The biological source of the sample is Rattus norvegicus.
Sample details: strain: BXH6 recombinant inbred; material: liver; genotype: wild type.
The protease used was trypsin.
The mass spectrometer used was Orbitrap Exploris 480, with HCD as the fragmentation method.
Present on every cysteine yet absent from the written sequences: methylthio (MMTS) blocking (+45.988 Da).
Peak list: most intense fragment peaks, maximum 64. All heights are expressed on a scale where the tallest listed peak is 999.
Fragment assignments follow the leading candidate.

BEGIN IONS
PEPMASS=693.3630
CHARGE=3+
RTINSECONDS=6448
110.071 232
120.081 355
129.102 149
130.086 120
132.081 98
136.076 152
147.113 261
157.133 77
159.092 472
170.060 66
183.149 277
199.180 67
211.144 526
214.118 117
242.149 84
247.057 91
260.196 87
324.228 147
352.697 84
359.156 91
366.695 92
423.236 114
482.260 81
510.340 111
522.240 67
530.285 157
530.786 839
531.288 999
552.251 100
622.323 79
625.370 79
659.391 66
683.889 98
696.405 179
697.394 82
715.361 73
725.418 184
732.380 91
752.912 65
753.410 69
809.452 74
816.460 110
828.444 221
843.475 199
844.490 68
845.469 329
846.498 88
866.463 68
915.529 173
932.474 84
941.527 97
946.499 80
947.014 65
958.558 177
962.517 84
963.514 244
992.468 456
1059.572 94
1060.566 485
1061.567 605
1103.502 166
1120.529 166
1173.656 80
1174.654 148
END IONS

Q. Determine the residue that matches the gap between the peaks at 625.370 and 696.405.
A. Delta = 71.035; match: alanine (A) (residue mass 71.037).

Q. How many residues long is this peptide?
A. It has 17 residues.

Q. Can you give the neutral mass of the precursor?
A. A neutral mass of 2077.067 Da follows from (m/z − 1.00728) × 3.

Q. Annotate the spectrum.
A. imm W (159.092); y8 (992.468); imm F (120.081); b7 (845.469); y1 (147.113); imm H (110.071); y7 (843.475); y6 (696.405); b8 (958.558); y9-17 (1103.502); y9 (1120.529); y1-18 (129.102); PLL internal (324.228); y1-17 (130.086); b7^2 (423.236); y4 (510.340); y9-17^2 (552.251); b6^2 (366.695); b6 (732.380); y2 (260.196); y16^2 (946.499); y5 (625.370); b4 (522.240); PTHPLL internal (659.391)

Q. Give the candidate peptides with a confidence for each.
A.
1. WPTHPLLIQCFADHILK: 99%

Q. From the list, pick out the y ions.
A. y1, y2, y4, y5, y6, y7, y8, y9 and y16.

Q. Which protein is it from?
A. Ferrochelatase (Fech, A0A8I6GEM4), residues 257 to 273; it is shared, with other genes numbering 1.